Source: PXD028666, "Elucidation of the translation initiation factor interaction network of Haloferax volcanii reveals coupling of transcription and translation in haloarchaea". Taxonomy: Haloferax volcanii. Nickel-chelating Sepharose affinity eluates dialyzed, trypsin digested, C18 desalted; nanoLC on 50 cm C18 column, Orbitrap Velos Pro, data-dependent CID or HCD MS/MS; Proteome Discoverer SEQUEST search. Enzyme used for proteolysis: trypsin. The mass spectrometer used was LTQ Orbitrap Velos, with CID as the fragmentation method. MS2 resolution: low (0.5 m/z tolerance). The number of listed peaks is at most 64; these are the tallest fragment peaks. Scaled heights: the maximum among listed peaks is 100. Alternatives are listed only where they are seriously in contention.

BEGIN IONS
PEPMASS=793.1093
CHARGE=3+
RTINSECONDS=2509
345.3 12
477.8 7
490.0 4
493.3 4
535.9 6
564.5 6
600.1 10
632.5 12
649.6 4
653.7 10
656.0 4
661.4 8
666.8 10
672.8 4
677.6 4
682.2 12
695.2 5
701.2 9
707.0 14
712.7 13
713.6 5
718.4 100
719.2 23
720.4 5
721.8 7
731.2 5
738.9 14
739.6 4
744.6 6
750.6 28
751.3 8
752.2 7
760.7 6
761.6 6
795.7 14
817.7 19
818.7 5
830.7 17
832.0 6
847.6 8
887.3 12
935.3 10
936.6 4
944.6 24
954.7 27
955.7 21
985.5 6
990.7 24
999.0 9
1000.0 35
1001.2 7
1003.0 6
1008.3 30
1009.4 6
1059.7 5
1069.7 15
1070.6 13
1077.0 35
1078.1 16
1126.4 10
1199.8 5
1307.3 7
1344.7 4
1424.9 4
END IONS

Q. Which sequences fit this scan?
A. KPHQNLAIIGHVDHGKSTLVGR 99%

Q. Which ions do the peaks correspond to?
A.
  632.5 y(6)
  760.7 y(7)
  817.7 y(8)
  954.7 y(9)
  477.8 y(9) 2+
  1069.7 y(10)
  653.7 y(12) 2+
  682.2 y(13) 2+
  738.9 y(14) 2+
  830.7 y(16) 2+
  887.3 y(17) 2+
  1008.3 y(19) 2+
  1077.0 y(20) 2+
  750.6 y(21) 3+
  712.7 b(13) 2+
  936.6 y(9)-H2O
  935.3 y(18)-H2O 2+
  345.3 b(3)-H2O
  761.6 a(7)
  718.4 b(6) or y(20) 3+
  818.7 y(8) M+1
  955.7 y(9) M+1

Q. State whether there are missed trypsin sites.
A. 1, after K16.

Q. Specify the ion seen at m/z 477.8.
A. The signal at m/z 477.8 is annotated y(9) 2+: the last 9 residues (HGKSTLVGR), charge 2+.